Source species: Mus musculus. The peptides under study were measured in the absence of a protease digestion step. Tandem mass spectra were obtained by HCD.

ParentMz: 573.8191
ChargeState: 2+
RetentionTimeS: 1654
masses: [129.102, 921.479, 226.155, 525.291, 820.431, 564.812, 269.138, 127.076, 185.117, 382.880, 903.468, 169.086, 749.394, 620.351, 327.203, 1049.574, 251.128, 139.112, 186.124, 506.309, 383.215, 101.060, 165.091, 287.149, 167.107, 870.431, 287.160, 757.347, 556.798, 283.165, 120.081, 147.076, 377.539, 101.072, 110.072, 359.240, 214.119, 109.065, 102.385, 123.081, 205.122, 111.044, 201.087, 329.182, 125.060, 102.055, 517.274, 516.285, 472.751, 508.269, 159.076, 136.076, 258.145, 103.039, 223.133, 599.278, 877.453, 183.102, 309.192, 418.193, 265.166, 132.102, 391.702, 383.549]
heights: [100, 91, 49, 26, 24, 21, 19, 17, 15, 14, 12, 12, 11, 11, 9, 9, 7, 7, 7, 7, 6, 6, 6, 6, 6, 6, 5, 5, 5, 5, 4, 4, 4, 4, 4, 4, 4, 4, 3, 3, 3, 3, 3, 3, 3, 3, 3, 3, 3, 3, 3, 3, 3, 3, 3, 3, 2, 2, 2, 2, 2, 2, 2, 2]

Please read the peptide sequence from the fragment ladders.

The precursor appears at m/z 573.8191 with charge 2+; its neutral mass is 1145.624 Da.

y series read C-terminus first; origin at water plus a proton (19.018):
y1 132.102: +113.084 = L/I
y3 359.240: +227.138 = possibly A + R, or L/I + N, or Q + V (order not shown)
y4 506.309: +147.069 = F
y5 620.351: +114.042 = N
y6 749.394: +129.043 = E
y7 820.431: +71.037 = A
y8 921.479: +101.048 = T
y9 1049.574: +128.095 = K
The gap from the last y ion to the whole peptide (MH+) is 97.06, which corresponds to P

b series (read from the N-terminus; start 1.007, a proton):
b2 226.155: +225.148 = possibly K + P (order not shown)
b3 327.203: +101.048 = T

Partial sequence: PKTAENF[227.138]L. Any L could be I.

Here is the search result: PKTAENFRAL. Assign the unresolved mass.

RA accounts for the 227.138 gap (calc. 227.138).
Whole peptide: calculated 1145.619 Da, measured 1145.624.

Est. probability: 99%
Labelled peaks:
y1	132.102
y3	359.240
y4	506.309
y5	620.351
y6	749.394
y7	820.431
y8	921.479
y9	1049.574
y9++	525.291
b2	226.155
b3	327.203
b8++	472.751
b9++	508.269
y8-H2O	903.468
y9-H2O++	516.285
b3-H2O	309.192
p-H2O++	564.812
AE internal	201.087
imm(E)	102.055
imm(F)	120.081